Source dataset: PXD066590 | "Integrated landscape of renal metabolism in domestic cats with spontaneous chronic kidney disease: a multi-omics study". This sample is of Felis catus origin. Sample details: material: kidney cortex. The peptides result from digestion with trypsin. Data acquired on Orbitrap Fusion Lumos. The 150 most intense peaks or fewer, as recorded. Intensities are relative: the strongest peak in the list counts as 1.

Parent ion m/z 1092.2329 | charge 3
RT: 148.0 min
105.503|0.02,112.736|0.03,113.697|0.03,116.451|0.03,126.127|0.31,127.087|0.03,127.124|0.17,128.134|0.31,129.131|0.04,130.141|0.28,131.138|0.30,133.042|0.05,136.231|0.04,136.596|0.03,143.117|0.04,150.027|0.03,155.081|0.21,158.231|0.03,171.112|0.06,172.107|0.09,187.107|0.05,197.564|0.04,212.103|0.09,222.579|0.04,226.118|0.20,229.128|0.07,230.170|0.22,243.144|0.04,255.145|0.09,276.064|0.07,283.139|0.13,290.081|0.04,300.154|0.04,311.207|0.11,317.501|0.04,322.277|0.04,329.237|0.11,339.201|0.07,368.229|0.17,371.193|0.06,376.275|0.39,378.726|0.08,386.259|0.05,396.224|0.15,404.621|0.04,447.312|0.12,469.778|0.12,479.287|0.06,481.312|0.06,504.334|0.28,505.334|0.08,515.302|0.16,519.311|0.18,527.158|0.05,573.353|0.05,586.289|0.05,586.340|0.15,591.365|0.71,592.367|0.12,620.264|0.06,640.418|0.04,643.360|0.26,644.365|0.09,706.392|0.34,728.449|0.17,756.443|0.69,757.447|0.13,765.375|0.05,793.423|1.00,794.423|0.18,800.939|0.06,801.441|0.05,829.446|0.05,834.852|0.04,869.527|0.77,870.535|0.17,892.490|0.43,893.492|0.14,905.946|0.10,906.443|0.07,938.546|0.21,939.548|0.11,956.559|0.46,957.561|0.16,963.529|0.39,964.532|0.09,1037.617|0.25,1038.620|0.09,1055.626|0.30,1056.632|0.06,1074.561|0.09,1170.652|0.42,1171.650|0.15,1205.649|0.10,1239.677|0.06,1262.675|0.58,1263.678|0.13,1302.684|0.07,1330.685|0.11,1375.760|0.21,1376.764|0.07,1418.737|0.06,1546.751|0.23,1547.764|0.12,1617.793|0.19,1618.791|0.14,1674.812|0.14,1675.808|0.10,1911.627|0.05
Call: [TMT6plex]-VGEAGLLSVDC[Carbamidomethyl]SEAGPGALGLEAVSDSGAK[TMT6plex], high
Modifications: a TMT 6/10/11-plex tag on the N-terminus, carbamidomethylation on C11 and a TMT 6/10/11-plex tag on K30 | Molecular formula: C133[13C]8H234N34[15N]2O50S | Precursor mass error: -1.1 ppm | Cleavages seen: 25 of 29 | From protein: Calponin-homology (CH) domain-containing protein (FLNB, A0ABI7YC43) | Residues the ladder does not order: S12-E13, P16-A18, L21-E22
Identified fragments:
126.13,reporter ion
127.09,int(GP-CO)
127.12,reporter ion
128.13,reporter ion
129.13,reporter ion
130.14,reporter ion
131.14,reporter ion
133.04,immonium C(cam)
143.12,int(GL-CO)
155.08,int(GP)
171.11,int(GL)
187.11,int(SV)
212.10,int(GPG)
226.12,int(AGP)
230.17,intact tag
276.06,int(DC[Carbamidomethyl])
283.14,int(AGPG)
300.15,int(GLE)
329.24,b1
339.20,int(PGAL)
371.19,int(EAGL)
376.28,y1
386.26,b2
396.22,int(PGALG)
447.31,y2
504.33,y3
505.33,y3 13C
515.30,b3
573.35,y4-H2O
586.34,b4
591.37,y4
592.37,y4 13C
643.36,b5
644.37,b5 13C
706.39,y5
728.45,a6
756.44,b6
757.45,b6 13C
793.42,y6
794.42,y6 13C
800.94,y15(2+)
801.44,y15(2+) 13C
829.45,y16(2+)
869.53,b7
870.54,b7 13C
892.49,y7
893.49,y7 13C
938.55,b8-H2O
939.55,b8-H2O 13C
956.56,b8
957.56,b8 13C
963.53,y8
964.53,y8 13C
1037.62,b9-H2O
1038.62,b9-H2O 13C
1055.63,b9
1056.63,b9 13C
1074.56,y9-H2O
1170.65,b10
1171.65,b10 13C
1205.65,y10
1262.68,y11
1263.68,y11 13C
1302.68,a11
1330.69,b11
1375.76,y12
1376.76,y12 13C
1546.75,b13
1547.76,b13 13C
1617.79,b14
1618.79,b14 13C
1674.81,b15
1675.81,b15 13C